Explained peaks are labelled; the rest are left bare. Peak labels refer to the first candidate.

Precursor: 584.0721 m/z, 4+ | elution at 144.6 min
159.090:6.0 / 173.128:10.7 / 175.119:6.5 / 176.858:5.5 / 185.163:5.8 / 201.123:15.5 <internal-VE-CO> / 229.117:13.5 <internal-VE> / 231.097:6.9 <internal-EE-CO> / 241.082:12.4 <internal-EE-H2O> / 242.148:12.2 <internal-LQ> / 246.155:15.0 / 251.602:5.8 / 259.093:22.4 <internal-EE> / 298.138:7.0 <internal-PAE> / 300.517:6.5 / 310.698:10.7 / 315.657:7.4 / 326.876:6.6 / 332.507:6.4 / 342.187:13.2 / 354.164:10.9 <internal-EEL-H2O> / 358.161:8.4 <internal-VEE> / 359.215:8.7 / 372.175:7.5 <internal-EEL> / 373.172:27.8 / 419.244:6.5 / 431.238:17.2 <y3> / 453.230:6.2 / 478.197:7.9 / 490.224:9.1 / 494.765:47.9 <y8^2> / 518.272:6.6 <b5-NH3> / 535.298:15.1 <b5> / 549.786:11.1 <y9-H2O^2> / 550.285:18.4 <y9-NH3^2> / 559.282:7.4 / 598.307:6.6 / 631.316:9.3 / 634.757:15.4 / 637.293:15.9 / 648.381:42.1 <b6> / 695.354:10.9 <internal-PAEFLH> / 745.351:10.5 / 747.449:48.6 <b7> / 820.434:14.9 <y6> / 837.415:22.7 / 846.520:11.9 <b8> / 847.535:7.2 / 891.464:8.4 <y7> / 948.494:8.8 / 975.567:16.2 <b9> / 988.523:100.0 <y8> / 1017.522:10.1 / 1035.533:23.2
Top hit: VNLHALVVEELQPAEFLHFK
Certainty: 90%
Mods: none; Theoretical neutral mass: 2332.2580 Da; Intensity explained: 61%; Bond coverage: 9 of 19

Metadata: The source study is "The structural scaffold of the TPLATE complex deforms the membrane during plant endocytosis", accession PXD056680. Sample: Arabidopsis thaliana. The study determines the structure and flexibility of the plant TPLATE endocytic complex by integrative structural approaches including crosslinking mass spectrometry. Protease: trypsin.